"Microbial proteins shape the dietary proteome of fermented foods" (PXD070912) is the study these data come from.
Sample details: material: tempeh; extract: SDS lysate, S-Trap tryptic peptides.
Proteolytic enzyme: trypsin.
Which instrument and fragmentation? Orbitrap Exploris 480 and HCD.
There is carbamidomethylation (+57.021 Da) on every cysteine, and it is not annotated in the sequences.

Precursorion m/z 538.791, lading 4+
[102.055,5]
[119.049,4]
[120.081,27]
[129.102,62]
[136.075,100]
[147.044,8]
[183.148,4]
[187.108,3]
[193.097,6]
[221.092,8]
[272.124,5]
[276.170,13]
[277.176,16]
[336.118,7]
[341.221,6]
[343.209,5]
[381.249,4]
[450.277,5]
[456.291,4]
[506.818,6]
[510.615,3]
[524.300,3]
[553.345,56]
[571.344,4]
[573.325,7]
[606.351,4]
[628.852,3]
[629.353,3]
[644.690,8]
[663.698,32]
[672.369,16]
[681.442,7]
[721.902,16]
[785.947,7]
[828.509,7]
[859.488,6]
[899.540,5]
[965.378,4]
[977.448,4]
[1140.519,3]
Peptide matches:
1. YGDVFKVSDELAFKPIAPR - high, 99%
PTMs: none; Molecular formula: C101H154N24O28; Intensity explained: 81%; Bond coverage: 16 of 18; Neutral mass: 2151.135 Da; Stretches of unproven order: A17-R19
Identified fragments: 102.055 -> imm E, 120.081 -> imm F, 136.075 -> imm Y, 187.108 -> int. VS, 193.097 -> a2, 221.092 -> b2, 272.124 -> int. GDV, 276.170 -> int. FK, 277.176 -> y5^2+, 336.118 -> b3, 341.221 -> y6^2+, 343.209 -> y3, 450.277 -> y8^2+, 456.291 -> y4, 506.818 -> y9^2+, 524.300 -> y14^3+, 553.345 -> y5, 571.344 -> y10^2+, 573.325 -> y15^3+, 606.351 -> y16^3+, 628.852 -> y11^2+, 629.353 -> y11^2+ isotope, 644.690 -> y17^3+, 663.698 -> y18^3+, 672.369 -> y12^2+, 681.442 -> y6, 721.902 -> y13^2+, 785.947 -> y14^2+, 828.509 -> y7, 859.488 -> y15^2+, 899.540 -> y8, 1140.519 -> b10